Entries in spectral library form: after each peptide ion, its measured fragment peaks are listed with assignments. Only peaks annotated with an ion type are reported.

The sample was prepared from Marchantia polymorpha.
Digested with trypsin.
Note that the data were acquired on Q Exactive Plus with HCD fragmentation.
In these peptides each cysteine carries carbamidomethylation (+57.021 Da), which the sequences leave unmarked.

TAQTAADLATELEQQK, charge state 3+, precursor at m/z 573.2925
101.071, 67% = imm. Q
102.055, 21% = imm. E
129.102, 33% = y(1)-H2O
130.086, 30% = y(1)-NH3
145.097, 100% = a(2)
147.113, 50% = y(1)
155.081, 13% = b(2)-H2O
159.076, 21% = int(AD-CO)
173.092, 67% = b(2)
187.071, 12% = int(AD)
203.102, 23% = int(TE-CO)
231.096, 34% = int(TE)
258.145, 78% = y(2)-NH3
275.171, 19% = y(2)
301.150, 20% = b(3)
371.190, 13% = int(LEQ)
385.218, 24% = y(3)-H2O
386.201, 27% = y(3)-NH3
402.197, 13% = b(4)
403.228, 20% = y(3)
464.741, 13% = y(8)-H2O^2
473.233, 17% = b(5)
514.263, 15% = y(4)-H2O
532.273, 52% = y(4)
544.273, 23% = b(6)
641.283, 19% = b(7)-H2O
642.270, 18% = b(7)-NH3
645.357, 84% = y(5)
659.297, 61% = b(7)
754.372, 22% = b(8)-H2O
756.381, 13% = y(6)-H2O
772.380, 20% = b(8)
774.396, 48% = y(6)
858.412, 66% = y(7)-NH3
875.447, 84% = y(7)
928.471, 32% = y(8)-H2O
946.489, 25% = y(8)
Probability correct: 0.99

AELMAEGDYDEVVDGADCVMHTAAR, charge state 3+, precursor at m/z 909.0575
102.055, 7% = imm. E
104.053, 6% = imm. M
136.075, 8% = imm. Y
173.092, 26% = a(2)
175.119, 13% = y(1)
201.086, 100% = b(2)
203.084, 9% = int(MA)
217.136, 16% = int(LM-CO)
243.133, 6% = int(EL)
245.076, 5% = int(DE)
245.131, 13% = int(LM)
246.156, 6% = y(2)
272.124, 8% = int(VDG)
286.176, 6% = a(3)
314.170, 93% = b(3)
316.169, 8% = int(LMA)
317.193, 10% = y(3)
332.127, 7% = int(MAE)
408.139, 5% = int(YDE)
417.215, 6% = a(4)
418.240, 17% = y(4)
445.211, 14% = b(4)
488.255, 5% = a(5)
516.251, 8% = b(5)
555.298, 20% = y(5)
594.764, 11% = y(11)^2
652.279, 11% = y(12)^2
686.339, 16% = y(6)
701.811, 15% = y(13)^2
751.348, 9% = y(14)^2
785.408, 5% = y(7)
815.869, 10% = y(15)^2
873.380, 11% = y(16)^2
945.438, 15% = y(8)
954.912, 18% = y(17)^2
1012.422, 8% = y(18)^2
1031.928, 5% = y(19)-H2O^2
1040.937, 45% = y(19)^2
1060.461, 14% = y(9)
1096.450, 10% = y(20)-H2O^2
1105.457, 28% = y(20)^2
1131.503, 6% = y(10)
1131.973, 5% = y(21)-H2O^2
1132.474, 8% = y(21)-H2O^2 isotope
1140.975, 48% = y(21)^2
1188.522, 36% = y(11)
1206.499, 18% = y(22)^2
1303.549, 39% = y(12)
1402.619, 32% = y(13)
1501.686, 8% = y(14)
Probability correct: 0.99